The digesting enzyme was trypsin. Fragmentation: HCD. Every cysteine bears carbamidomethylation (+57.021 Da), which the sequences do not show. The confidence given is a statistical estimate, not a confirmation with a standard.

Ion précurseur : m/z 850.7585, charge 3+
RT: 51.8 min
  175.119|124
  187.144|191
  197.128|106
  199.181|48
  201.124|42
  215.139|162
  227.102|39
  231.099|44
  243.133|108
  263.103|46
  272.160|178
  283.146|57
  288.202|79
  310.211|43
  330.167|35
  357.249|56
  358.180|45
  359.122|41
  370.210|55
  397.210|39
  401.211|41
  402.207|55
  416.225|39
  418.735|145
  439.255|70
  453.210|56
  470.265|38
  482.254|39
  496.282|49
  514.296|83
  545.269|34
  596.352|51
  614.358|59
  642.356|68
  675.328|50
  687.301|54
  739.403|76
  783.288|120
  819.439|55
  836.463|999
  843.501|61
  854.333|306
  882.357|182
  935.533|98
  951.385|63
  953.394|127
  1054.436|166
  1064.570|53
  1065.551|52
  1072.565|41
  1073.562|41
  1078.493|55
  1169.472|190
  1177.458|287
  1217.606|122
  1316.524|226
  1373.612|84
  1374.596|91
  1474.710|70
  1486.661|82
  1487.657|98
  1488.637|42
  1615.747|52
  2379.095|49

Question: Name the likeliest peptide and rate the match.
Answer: (+42.01)-ADSNDTHAPPEPVLEVPPPQEIR - 99%

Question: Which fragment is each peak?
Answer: 836.463: y(7), 854.333: b(8), 1177.458: b(11), 215.139: internal LE-CO, 418.735: y(7)^2, 175.119: y(1), 783.288: b(7), 243.133: internal LE, 197.128: internal PV, 1487.657: b(14) 13C, 935.533: y(8), 1373.612: b(13), 1486.661: b(14), 288.202: y(2), 739.403: y(6), 439.255: internal EPVL, 642.356: y(5), 951.385: b(9), 819.439: y(7)-NH3, 370.210: y(6)^2, 687.301: b(13)^2, 1064.570: y(9), 1615.747: b(15), 310.211: internal PVL, 227.102: internal PE

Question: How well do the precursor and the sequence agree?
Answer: +5.4 ppm, based on a calculated m/z of 850.7539.

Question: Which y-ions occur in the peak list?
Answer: y1, y2, y5, y6, y7, y8 and y9.